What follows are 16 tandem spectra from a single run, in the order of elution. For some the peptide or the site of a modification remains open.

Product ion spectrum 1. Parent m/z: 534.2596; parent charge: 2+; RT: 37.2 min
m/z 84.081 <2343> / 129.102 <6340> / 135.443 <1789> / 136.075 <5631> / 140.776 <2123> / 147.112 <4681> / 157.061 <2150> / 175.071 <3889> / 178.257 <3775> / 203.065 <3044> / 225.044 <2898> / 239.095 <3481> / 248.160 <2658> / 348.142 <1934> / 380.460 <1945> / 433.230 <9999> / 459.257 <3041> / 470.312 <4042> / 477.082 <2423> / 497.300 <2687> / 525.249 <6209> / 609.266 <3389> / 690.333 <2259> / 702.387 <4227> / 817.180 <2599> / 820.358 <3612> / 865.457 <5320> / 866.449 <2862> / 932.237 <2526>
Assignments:
mz,ion
147.112,y1 +K
248.160,y2 +T
459.257,y4 +PN
702.387,y6 +SR
865.457,y7 +Y
433.230,y7++
203.065,b2 +SD
609.266,b5 +YSR
820.358,b7 +PN
129.102,y1-H2O
175.071,a2
525.249,p-H2O++
84.081,imm. K-NH3
136.075,imm. Y
Proposed sequence: SDYSRPNTK 99%
Chemical formula: C44H70N14O17 | Matched intensity: 62% | Cleavages seen: 5 of 8 | Order not fixed by the main ion series: S1-D2, S4-R5, P6-N7

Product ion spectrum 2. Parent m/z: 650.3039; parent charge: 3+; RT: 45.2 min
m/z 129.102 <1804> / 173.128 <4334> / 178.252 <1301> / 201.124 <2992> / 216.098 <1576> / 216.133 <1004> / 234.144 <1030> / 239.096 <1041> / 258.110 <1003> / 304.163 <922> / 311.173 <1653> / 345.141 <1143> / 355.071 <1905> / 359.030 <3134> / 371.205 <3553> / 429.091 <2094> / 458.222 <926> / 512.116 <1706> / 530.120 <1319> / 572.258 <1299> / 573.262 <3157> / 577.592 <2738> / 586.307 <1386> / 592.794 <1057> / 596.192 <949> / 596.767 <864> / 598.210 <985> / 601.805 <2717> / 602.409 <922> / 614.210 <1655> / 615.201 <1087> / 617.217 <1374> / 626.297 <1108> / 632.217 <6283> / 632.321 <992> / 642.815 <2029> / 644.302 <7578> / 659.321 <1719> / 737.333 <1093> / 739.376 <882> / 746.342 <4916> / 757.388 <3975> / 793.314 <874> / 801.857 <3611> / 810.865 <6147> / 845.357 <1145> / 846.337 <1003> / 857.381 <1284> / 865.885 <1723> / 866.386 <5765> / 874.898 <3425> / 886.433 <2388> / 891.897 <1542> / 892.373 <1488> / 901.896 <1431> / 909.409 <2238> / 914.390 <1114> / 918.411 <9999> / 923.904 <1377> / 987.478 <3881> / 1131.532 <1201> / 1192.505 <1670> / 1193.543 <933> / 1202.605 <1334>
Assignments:
mz,ion
234.144,y2 +SK
371.205,y3 +H
573.262,y5 +SD
644.302,y6 +A
757.388,y7 +I
886.433,y8 +E
987.478,y9 +T
1202.605,y11 +SK
601.805,y11++
659.321,y12++ +D
746.342,y13++ +C[+71.0371]
810.865,y14++ +E
874.898,y15++ +Q
918.411,y16++ +S
201.124,b2 +LS
458.222,b4 +QE
1192.505,b10
596.767,b10++
901.896,b16++
129.102,y1-H2O
216.133,y2-H2O
626.297,y6-H2O
739.376,y7-H2O
592.794,y11-H2O++
737.333,y13-H2O++
801.857,y14-H2O++
865.885,y15-H2O++
866.386,y15-NH3++
909.409,y16-H2O++
311.173,b3-H2O
173.128,a2
216.098,int(SQ)
258.110,int(QE)
345.141,int(SQE)
Proposed sequence: LSQEC[+71.0371]DSKTEIASDHSK 90%

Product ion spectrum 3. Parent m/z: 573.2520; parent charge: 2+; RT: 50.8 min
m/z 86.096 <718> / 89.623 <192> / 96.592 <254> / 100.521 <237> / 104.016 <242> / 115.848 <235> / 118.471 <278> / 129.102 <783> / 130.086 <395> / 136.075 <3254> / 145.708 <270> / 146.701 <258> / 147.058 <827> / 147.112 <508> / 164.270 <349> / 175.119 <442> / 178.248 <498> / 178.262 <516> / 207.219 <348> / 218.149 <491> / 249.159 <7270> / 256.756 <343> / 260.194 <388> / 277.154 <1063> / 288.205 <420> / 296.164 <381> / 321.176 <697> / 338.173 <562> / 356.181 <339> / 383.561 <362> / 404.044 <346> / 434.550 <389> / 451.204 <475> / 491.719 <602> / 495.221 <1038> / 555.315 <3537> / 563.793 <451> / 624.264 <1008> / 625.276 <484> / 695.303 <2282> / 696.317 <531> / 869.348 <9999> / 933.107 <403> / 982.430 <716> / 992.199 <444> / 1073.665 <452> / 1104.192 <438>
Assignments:
mz,ion
147.112,y1 +K
321.176,y3 +SS
495.221,y4 +C[+71.0371]
624.264,y5 +E
695.303,y6 +A
869.348,y7 +C[+71.0371]
982.430,y8 +I
491.719,y8++
277.154,b2 +YI
451.204,b3 +C[+71.0371]
129.102,y1-H2O
130.086,y1-NH3
249.159,a2
86.096,imm. L/I
136.075,imm. Y
Proposed sequence: YIC[+71.0371]AEC[+71.0371]SSK 90%

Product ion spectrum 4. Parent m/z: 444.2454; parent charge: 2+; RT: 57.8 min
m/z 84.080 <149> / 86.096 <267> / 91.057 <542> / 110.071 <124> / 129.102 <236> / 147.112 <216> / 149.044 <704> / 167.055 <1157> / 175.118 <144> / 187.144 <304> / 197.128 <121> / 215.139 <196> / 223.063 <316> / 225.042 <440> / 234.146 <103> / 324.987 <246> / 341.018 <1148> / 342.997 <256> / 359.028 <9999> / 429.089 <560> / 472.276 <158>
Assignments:
mz,ion
147.112,y1 +K
129.102,y1-H2O
84.080,imm. K-NH3
86.096,imm. L/I
Proposed sequence: ADGALIAEK 60%; else anything else 40%

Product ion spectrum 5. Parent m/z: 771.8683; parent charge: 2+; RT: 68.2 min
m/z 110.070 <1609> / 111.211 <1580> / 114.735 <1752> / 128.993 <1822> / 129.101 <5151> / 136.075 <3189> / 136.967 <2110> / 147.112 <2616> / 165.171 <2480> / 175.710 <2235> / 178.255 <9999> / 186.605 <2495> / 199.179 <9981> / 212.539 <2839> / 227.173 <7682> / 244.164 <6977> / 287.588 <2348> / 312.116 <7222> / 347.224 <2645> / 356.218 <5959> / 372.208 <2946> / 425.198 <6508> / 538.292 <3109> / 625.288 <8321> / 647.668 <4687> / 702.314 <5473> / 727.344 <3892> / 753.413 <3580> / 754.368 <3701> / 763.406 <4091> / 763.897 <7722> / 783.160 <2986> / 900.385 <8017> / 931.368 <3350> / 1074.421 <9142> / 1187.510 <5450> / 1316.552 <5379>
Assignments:
mz,ion
147.112,y1 +K
244.164,y2 +P
900.385,y7
1074.421,y8 +C[+71.0371]
1187.510,y9 +I
1316.552,y10 +E
227.173,b2 +IL
356.218,b3 +E
129.101,y1-H2O
199.179,a2
110.070,imm. H
Proposed sequence: ILEIC[+71.0371]C[+71.0371]DETHPK 90%

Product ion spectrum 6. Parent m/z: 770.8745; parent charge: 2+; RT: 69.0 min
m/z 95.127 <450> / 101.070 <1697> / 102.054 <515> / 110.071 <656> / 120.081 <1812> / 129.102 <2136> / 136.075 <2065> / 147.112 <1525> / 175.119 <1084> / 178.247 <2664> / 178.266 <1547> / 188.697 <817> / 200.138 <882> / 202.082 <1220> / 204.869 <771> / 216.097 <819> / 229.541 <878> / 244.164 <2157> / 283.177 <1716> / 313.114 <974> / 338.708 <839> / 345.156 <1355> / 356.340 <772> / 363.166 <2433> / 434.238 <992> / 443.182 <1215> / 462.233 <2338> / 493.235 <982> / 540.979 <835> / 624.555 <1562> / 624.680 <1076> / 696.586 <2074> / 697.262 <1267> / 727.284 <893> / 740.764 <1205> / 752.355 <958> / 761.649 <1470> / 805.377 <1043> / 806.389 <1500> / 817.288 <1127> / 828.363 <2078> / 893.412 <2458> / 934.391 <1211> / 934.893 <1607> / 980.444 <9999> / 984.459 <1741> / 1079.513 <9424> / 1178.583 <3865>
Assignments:
mz,ion
175.119,y1 +R
806.389,y6
893.412,y7 +S
980.444,y8 +S
1079.513,y9 +V
1178.583,y10 +V
363.166,b3 +FSQ
462.233,b4 +V
345.156,b3-H2O
434.238,a4
216.097,int(SQ)
101.070,imm. Q
102.054,imm. E
120.081,imm. F
Proposed sequence: FSQVVSSC[+71.0371]ETLNR 90%

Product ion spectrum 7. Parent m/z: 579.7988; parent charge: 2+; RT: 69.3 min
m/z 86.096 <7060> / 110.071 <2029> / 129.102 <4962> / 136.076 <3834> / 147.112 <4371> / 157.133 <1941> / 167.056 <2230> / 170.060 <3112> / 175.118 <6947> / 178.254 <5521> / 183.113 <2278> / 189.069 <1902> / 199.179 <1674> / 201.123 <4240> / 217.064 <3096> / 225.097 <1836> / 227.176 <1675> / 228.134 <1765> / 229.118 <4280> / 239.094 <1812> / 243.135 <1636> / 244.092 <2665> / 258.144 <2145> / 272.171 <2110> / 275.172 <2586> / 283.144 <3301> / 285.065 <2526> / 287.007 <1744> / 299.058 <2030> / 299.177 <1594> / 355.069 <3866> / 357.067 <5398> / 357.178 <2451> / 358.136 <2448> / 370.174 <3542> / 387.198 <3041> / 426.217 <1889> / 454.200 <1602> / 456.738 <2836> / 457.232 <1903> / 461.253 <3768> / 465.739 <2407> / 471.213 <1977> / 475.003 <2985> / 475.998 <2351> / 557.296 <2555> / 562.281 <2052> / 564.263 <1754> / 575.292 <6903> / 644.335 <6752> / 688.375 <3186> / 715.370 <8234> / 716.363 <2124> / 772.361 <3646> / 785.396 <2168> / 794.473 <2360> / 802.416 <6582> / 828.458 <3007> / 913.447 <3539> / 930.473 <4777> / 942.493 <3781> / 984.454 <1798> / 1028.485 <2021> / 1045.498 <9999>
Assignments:
mz,ion
147.112,y1 +K
275.172,y2 +Q
461.253,y3 +W
575.292,y4 +N
688.375,y5 +L
802.416,y6 +N
930.473,y7 +Q
465.739,y7++
1045.498,y8 +D
229.118,b2 +ID
357.178,b3 +Q
471.213,b4 +N
129.102,y1-H2O
258.144,y2-NH3
785.396,y6-NH3
913.447,y7-NH3
457.232,y7-NH3++
1028.485,y8-NH3
454.200,b4-NH3
201.123,a2
358.136,int(DQN)
86.096,imm. L/I
Proposed sequence: IDQNLNWQK 99%
Chemical formula: C51H79N15O16 | Matched intensity: 41% | Cleavages seen: 8 of 8 | Order not fixed by the main ion series: none

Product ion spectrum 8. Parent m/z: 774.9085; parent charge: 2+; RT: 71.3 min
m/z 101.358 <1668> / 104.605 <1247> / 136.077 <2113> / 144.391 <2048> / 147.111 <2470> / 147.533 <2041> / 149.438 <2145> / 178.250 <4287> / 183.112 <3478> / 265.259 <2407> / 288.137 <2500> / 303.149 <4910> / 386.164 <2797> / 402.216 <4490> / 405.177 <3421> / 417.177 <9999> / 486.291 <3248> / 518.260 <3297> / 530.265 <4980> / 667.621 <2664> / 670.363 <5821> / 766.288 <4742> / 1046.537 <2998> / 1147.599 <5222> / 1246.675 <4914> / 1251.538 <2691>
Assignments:
mz,ion
147.111,y1 +K
486.291,y4 +PIE
1046.537,y10
1147.599,y11 +T
1246.675,y12 +V
303.149,b2 +C[+71.0371]K
402.216,b3 +V
Proposed sequence: C[+71.0371]KVTSAAFPSPIEK 90%

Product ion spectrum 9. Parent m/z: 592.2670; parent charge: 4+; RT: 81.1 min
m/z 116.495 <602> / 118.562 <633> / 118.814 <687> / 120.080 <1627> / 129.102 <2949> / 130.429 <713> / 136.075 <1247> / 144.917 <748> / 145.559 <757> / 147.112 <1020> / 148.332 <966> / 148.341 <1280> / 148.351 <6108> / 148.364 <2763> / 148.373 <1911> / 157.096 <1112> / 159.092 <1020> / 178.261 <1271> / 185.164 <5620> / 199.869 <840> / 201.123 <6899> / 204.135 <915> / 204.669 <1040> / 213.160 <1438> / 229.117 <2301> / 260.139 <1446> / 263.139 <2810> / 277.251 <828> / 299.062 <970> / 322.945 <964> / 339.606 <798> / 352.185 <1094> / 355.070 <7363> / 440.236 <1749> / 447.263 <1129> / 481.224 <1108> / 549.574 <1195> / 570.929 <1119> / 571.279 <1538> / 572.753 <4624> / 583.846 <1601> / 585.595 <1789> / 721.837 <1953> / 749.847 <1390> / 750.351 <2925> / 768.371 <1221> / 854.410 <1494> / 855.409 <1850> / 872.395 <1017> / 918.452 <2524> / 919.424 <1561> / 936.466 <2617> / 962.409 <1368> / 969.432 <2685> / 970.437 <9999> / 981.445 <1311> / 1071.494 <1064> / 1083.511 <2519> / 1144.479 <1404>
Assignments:
mz,ion
440.236,y4
571.279,y5 +M
981.445,y9
1144.479,y10 +Y
572.753,y10++
481.224,y13+++ +PTV
749.847,y14++ +G
157.096,b2 +GV
129.102,a2
136.075,imm. Y
159.092,imm. W
Proposed sequence: GVTWYSC[+71.0371]GPTVYDASHMGHAR 90%

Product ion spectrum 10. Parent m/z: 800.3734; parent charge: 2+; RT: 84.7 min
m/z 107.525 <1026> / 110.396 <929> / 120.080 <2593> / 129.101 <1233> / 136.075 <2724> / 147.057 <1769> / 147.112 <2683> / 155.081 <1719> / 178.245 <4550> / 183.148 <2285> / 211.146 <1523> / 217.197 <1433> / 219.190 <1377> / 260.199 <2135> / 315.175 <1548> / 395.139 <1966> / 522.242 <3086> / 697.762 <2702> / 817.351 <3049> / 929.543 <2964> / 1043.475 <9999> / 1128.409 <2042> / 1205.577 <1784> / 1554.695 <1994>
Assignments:
mz,ion
147.112,y1 +K
260.199,y2 +L
929.543,y8
395.139,b3 +YGC[+71.0371]
1128.409,b9
136.075,imm. Y
Proposed sequence: YGC[+71.0371]EM[+15.9949]ENVDVLLK 90%

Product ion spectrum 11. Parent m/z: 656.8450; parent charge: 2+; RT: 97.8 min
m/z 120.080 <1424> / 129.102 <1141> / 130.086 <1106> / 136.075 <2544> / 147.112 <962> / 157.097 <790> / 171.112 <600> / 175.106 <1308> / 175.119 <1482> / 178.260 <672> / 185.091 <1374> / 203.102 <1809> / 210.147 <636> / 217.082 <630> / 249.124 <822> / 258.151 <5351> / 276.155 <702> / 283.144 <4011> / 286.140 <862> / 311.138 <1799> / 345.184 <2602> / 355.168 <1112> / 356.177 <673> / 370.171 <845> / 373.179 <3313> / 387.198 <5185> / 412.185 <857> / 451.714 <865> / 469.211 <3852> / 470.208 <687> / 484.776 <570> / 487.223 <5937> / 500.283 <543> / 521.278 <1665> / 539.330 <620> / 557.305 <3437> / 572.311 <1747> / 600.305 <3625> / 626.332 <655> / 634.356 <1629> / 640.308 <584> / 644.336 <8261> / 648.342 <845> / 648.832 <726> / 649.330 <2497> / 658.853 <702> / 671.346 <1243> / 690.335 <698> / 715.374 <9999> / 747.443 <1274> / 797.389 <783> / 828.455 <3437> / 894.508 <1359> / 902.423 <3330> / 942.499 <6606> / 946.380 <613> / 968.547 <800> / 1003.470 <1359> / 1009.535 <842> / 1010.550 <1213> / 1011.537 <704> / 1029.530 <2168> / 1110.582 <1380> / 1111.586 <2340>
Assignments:
mz,ion
147.112,y1 +K
521.278,y4 +C[+71.0371]SL
634.356,y5 +L
747.443,y6 +L
894.508,y7 +F
1009.535,y8 +D
1110.582,y9 +T
203.102,b2 +TT
129.102,y1-H2O
130.086,y1-NH3
185.091,b2-H2O
286.140,b3-H2O
175.106,a2
276.155,a3
120.080,imm. F
Proposed sequence: TTTDFLLC[+71.0371]SLK 90%

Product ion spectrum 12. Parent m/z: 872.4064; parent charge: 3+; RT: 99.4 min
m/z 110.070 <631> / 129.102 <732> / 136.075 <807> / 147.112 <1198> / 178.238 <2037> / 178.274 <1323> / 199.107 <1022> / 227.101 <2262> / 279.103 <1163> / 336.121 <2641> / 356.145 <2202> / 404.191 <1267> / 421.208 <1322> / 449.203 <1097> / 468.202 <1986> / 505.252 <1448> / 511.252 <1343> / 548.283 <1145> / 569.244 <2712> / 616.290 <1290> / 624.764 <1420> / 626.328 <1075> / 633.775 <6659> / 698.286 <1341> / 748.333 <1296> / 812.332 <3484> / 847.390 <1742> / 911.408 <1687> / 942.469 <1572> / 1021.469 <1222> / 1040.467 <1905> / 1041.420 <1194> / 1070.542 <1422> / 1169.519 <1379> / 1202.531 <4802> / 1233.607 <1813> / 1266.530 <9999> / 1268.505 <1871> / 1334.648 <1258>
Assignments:
mz,ion
147.112,y1 +K
468.202,y3 +C[+71.0371]M[+15.9949]
569.244,y4 +T
698.286,y5 +E
812.332,y6 +N
911.408,y7 +V
1266.530,y10 +PEE
633.775,y10++
336.121,b3 +YDG
449.203,b4 +I
129.102,y1-H2O
748.333,y6-CH4SO
624.764,y10-H2O++
421.208,a4
199.107,int(PE-CO)
227.101,int(PE)
356.145,int(PEE)
136.075,imm. Y
Proposed sequence: YDGIVLATMGAGSLPEEVNETC[+71.0371]M[+15.9949]K 90%

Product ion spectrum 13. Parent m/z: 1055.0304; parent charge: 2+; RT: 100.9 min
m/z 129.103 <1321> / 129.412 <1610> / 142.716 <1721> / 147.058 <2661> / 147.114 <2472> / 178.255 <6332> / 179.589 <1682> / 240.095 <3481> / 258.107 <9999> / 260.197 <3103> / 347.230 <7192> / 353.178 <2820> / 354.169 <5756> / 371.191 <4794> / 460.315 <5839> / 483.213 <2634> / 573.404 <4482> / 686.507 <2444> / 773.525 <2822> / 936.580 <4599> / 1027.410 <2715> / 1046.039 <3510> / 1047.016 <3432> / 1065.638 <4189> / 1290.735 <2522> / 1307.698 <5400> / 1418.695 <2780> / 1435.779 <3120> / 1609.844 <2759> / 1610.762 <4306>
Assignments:
mz,ion
147.114,y1 +K
260.197,y2 +I
347.230,y3 +S
460.315,y4 +L
573.404,y5 +L
773.525,y7 +SL
936.580,y8 +Y
1065.638,y9 +E
1307.698,y11 +NQ
1435.779,y12 +Q
1609.844,y13 +C[+71.0371]
258.107,b2 +QE
371.191,b3 +I
129.103,y1-H2O
240.095,b2-H2O
353.178,b3-H2O
354.169,b3-NH3
483.213,b4-NH3
1027.410,b8-NH3
1046.039,p-H2O++
Proposed sequence: QEIEC[+71.0371]QNQEYSLLLSIK 90%

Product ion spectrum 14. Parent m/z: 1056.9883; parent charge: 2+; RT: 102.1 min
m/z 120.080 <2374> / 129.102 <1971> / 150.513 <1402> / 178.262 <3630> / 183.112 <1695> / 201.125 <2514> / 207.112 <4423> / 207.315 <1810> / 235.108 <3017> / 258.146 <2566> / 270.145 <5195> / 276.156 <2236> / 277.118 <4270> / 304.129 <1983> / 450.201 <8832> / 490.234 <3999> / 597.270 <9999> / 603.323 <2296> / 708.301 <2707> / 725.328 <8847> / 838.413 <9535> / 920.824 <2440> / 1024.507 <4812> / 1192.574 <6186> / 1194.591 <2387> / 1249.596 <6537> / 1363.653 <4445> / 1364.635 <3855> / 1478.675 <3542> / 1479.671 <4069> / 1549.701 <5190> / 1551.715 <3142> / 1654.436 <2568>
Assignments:
mz,ion
276.156,y2 +EK
450.201,y3 +C[+71.0371]
597.270,y4 +F
725.328,y5 +Q
838.413,y6 +L
1024.507,y7 +W
1192.574,y9 +PA
1249.596,y10 +G
1363.653,y11 +N
1478.675,y12 +D
1549.701,y13 +A
201.125,b2 +IS
129.102,y1-H2O
258.146,y2-H2O
708.301,y5-NH3
183.112,b2-H2O
270.145,b3-H2O
207.112,int(SF-CO)
235.108,int(SF)
277.118,int(FE)
120.080,imm. F
1479.671,y12 iso1
Proposed sequence: ISSFEADNGPAWLQFC[+71.0371]EK 90%

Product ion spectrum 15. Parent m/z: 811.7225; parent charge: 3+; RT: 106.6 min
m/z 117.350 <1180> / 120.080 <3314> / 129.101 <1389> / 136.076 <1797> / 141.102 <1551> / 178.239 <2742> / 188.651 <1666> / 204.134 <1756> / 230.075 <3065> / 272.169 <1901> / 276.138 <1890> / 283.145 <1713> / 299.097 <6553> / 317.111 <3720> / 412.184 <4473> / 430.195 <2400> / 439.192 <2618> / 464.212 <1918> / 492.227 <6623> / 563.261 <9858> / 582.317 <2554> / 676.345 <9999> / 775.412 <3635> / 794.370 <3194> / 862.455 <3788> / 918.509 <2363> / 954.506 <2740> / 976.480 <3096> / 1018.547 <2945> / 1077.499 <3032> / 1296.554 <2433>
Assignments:
mz,ion
492.227,y4
563.261,y5 +A
676.345,y6 +L
775.412,y7 +V
862.455,y8 +S
976.480,y9 +N
230.075,b2 +DN
317.111,b3 +S
430.195,b4 +L
129.101,y1-H2O
299.097,b3-H2O
412.184,b4-H2O
120.080,imm. F
136.076,imm. Y
Proposed sequence: DNSLYFQLFNNTNSVLAGNC[+71.0371]K 90%

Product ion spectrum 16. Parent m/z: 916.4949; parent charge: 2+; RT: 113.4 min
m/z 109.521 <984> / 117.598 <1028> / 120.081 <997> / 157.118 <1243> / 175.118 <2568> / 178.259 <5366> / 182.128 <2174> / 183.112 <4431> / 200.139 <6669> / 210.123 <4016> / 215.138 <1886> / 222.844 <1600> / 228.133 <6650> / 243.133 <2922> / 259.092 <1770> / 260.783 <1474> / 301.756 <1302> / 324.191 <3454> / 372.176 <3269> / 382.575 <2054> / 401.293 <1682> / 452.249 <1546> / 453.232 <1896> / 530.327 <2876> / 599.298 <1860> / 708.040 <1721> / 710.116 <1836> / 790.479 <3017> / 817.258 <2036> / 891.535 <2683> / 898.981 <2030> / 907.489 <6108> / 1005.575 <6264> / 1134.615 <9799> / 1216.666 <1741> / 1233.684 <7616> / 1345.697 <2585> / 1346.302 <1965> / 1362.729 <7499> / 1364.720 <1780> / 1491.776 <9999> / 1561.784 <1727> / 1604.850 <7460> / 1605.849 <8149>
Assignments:
mz,ion
175.118,y1 +R
401.293,y3 +LL
530.327,y4 +E
790.479,y6 +FI
891.535,y7 +T
1005.575,y8 +N
1134.615,y9 +E
1233.684,y10 +V
1362.729,y11 +E
1491.776,y12 +E
1604.850,y13 +L
228.133,b2 +QV
599.298,b5 +LEE
1216.666,y10-NH3
1345.697,y11-NH3
210.123,b2-H2O
324.191,b3-NH3
452.249,b4-H2O
453.232,b4-NH3
200.139,a2
907.489,p-H2O++
215.138,int(LE-CO)
243.133,int(LE)
259.092,int(EE)
372.176,int(LEE)
120.081,imm. F
1605.849,y13 iso1
Proposed sequence: QVLEEVENTFIELLR 99%
Chemical formula: C82H134N20O27 | Matched intensity: 77% | Cleavages seen: 11 of 14 | Order not fixed by the main ion series: Q1-V2, F10-I11

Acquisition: The sample: organism: Saccharomyces cerevisiae. Digestion enzyme: trypsin. Fragment ions were generated by HCD.